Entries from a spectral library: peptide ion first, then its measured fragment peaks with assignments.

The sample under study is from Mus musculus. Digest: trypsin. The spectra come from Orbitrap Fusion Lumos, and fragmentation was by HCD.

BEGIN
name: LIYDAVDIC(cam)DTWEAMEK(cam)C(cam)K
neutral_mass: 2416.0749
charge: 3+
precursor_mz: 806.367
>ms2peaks
120.081/139 133.043/53 [imm. C(cam)] 136.076/239 [imm. Y] 159.092/720 [imm. W] 175.120/75
186.125/54 187.074/65 199.181/737 [a2] 201.124/96 227.176/274 [b2]
233.166/207 251.104/64 261.160/280 272.177/221 279.099/265
286.142/125 [int DAV] 300.171/191 307.146/92 [y2] 334.157/174 350.136/302 [int YDA]
377.113/72 [int C(cam)DT] 401.169/119 [int DAVD] 402.219/83 403.217/75 413.255/70
447.242/513 449.233/56 492.263/170 [y3] 517.255/55 560.324/143
564.235/98 592.308/249 621.304/147 [y4] 707.336/69 752.345/156 [y5]
757.802/58 [y11²⁺] 758.308/60 [y11²⁺ M+1] 774.388/67 794.367/100 823.383/257 [y6]
851.388/417 872.371/84 921.403/106 [y14²⁺] 934.419/55 [y7-H2O] 938.419/866
939.422/999 952.427/224 [y7] 1033.486/52 1034.492/78 1051.500/639
1052.506/942 1138.499/154 [y8] 1164.584/219 1165.584/466 1239.534/130 [y9]
1350.703/54 1351.667/267 1354.572/137 [y10] 1514.604/230 [y11] 1515.595/233 [y11 M+1]
1627.694/53 [y12] 1628.700/62 [y12 M+1] 1742.688/126 [y13] 1743.726/125
END
Conf.: fairly high